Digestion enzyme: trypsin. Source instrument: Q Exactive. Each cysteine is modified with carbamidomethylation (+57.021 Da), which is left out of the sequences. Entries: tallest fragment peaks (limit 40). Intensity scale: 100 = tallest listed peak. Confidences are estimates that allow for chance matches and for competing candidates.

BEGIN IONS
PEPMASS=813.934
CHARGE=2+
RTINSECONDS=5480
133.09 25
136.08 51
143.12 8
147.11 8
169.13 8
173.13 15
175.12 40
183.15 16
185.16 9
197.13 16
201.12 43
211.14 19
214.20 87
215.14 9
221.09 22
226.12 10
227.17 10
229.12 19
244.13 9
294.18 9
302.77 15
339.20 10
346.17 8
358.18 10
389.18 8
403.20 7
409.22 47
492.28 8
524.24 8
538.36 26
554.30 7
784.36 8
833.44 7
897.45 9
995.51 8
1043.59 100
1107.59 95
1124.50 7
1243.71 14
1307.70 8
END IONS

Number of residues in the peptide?
Length: 14 residues.

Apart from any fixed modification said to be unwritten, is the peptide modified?
Yes. Reportable: oxidation on M10 and deamidation on N11.

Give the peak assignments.
175.12 [y1 +R] | 409.22 [y3 +SF] | 524.24 [y4 +N[+0.9840]] | 784.36 [y6 +LM[+15.9949]] | 897.45 [y7 +I] | 1107.59 [y9 +PL] | 554.30 [y9^2] | 1307.70 [y11 +SL] | 221.09 [b2 +YG] | 1043.59 [y9-64] | 389.18 [b4-18] | 226.12 [int GVS-18] | 244.13 [int GVS] | 136.08 [Imm-Y]

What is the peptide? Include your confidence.
YGVSLPLILM[+15.9949]N[+0.9840]SFR
Probability: 99%

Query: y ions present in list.
y1, y3, y4, y6, y7, y9 and y11.

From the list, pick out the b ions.
b2.

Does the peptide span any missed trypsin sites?
None were missed.